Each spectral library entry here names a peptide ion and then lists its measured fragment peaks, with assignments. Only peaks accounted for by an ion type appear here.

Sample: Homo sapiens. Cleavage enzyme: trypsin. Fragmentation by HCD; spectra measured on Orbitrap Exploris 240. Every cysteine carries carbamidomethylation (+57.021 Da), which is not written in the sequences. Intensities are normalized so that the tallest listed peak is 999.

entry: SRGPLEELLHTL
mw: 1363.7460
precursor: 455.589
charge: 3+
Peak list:
199.611	216 "b4++"
227.114	283 "b2-NH3"
301.162	842 "b3"
352.199	655 "y3-H2O"
364.234	281 "int. LLH"
370.209	439 "y3"
465.285	390 "y4-H2O"
483.298	999 "y4"
511.299	983 "b5"
612.347	279 "a6"
640.339	709 "b6"
769.387	308 "b7"
Estimated confidence: 0.99

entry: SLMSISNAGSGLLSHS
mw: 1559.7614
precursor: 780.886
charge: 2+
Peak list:
173.128	999 "a2"
186.088	119 "int. NA"
201.070	94 "int. MS-H2O"
201.123	842 "b2"
219.080	152 "int. MS"
225.098	190 "y2-H2O"
243.109	339 "y2"
314.154	139 "b3-H2O"
330.141	345 "y3"
332.164	201 "b3"
401.185	394 "b4-H2O"
419.196	257 "b4"
443.226	231 "y4"
613.339	128 "y6"
700.364	137 "y7"
757.385	399 "y8"
828.423	235 "y9"
925.433	92 "y10-NH3"
942.467	248 "y10"
1011.492	129 "y11-H2O"
1012.473	91 "y11-NH3"
1029.494	717 "y11"
1142.594	158 "y12"
1229.619	259 "y13"
1360.647	93 "y14"
Estimated confidence: 0.99